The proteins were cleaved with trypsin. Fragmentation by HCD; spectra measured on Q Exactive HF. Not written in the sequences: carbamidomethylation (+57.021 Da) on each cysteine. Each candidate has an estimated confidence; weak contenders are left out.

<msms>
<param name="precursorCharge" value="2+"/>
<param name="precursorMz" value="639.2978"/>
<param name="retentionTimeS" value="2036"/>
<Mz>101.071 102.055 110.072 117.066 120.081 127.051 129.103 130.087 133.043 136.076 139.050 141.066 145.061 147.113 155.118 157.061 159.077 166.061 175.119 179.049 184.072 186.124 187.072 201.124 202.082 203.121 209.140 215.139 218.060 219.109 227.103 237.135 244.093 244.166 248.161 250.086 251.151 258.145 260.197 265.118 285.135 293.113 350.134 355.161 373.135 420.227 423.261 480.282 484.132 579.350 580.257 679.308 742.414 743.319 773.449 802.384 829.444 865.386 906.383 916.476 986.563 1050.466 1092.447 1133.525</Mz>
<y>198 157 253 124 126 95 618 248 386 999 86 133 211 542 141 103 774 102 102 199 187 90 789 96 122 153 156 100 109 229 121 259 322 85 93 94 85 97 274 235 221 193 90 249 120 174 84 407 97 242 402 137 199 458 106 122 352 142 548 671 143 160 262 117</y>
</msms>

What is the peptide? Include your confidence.
GSGCSSYVGYLK (confidence 0.99)

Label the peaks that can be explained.
a2 (117.066) | b2-H2O (127.051) | y1-H2O (129.103) | y1-NH3 (130.087) | imm. C(cam) (133.043) | imm. Y (136.076) | b2 (145.061) | y1 (147.113) | b3-H2O (184.072) | b3 (202.082) | y2 (260.197) | y3 (423.261) | y4 (480.282) | y5 (579.350) | y6 (742.414) | y7 (829.444) | y8 (916.476) | y10 (1133.525)

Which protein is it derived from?
Metalloendopeptidase (LOC116305174, A0A6P8IUE1, Actinia tenebrosa), residues 134 to 145.

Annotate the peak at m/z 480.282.
Peak m/z 480.282 -> y4: the last 4 residues (GYLK), charge 1+.

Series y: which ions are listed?
y1, y2, y3, y4, y5, y6, y7, y8 and y10.